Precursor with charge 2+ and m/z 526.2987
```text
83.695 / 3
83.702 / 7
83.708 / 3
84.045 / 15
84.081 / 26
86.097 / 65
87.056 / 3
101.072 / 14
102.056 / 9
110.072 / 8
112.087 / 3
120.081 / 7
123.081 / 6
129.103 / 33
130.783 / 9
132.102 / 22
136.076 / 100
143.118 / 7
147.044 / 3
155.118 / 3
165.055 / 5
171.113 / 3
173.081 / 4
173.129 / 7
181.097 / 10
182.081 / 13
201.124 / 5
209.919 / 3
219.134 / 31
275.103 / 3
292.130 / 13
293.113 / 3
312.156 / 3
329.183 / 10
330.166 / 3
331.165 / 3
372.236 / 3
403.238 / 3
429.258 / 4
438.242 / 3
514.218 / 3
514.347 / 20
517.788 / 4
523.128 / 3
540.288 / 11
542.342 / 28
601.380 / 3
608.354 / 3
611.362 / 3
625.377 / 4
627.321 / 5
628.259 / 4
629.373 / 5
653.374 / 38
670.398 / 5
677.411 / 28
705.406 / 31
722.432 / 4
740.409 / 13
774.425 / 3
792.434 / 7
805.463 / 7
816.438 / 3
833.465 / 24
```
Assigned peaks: y1 132.102, y2 219.134, b3 372.236, b4 429.258, b5 542.342, b6 705.406, b7 833.465, y2-18 201.124, y3-18 329.183, y3-17 330.166, b7-17 816.438, a5 514.347, a6 677.411, precursor-17^2 517.788, int. GI-28 143.118, int. GI 171.113, int. YQ 292.130, Imm-Q-17 84.045, Imm-K-17 84.081, Imm-L/I 86.097, Imm-Q 101.072, Imm-R-17 112.087, Imm-Y 136.076
Putative peptide: RSKGIYQSL
Certainty: confident, 99%
Formula: C46H78N14O14
Calculated mass: 1050.5822 Da
Mass error: +0.6 ppm
Matched intensity: 63%
Backbone bonds with an ion: 6 of 8
Species: Homo sapiens

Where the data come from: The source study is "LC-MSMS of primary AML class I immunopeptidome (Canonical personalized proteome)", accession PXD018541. The origin of the sample is Homo sapiens. Experimental condition: material: leukemic blasts; clinical group: acute myeloid leukemia; extract: MHC class I peptides. No enzymatic digestion preceded the measurement of these peptides. The measurements were made on Q Exactive HF.